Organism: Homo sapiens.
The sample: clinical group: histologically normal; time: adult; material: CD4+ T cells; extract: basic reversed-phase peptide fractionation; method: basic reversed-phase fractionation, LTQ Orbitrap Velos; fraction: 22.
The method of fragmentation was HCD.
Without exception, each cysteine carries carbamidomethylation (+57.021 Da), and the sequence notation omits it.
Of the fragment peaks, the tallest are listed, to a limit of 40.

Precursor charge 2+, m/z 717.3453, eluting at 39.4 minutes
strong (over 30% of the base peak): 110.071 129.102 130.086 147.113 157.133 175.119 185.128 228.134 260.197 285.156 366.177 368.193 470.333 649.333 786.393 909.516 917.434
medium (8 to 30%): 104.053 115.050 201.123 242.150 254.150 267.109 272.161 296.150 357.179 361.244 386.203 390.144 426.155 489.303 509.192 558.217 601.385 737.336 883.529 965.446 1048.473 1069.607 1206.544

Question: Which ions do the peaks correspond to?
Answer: 147.113 [y1], 260.197 [y2], 361.244 [y3], 489.303 [y4], 649.333 [y5], 786.393 [y6], 917.434 [y7], 1048.473 [y8], 1206.544 [y10], 115.050 [b1], 228.134 [b2], 285.156 [b3], 386.203 [b4], 129.102 [y1-H2O], 130.086 [y1-NH3], 368.193 [b4-H2O], 254.150 [internal-LGT-H2O], 272.161 [internal-LGT], 390.144 [internal-CQT], 426.155 [internal-HCQ], 104.053 [immonium M], 110.071 [immonium H]

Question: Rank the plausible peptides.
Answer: [+43.0058]-ALGTMMHCQTLK (confidence 99%)

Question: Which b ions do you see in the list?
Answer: b1, b2, b3 and b4.

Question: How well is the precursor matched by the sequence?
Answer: Calculated m/z 717.3385 implies an error of +9.4 ppm.

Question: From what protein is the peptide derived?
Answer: Elongation factor Ts, mitochondrial (TSFM, P43897), residues 142 to 153.

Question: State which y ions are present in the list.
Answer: y1, y2, y3, y4, y5, y6, y7, y8 and y10.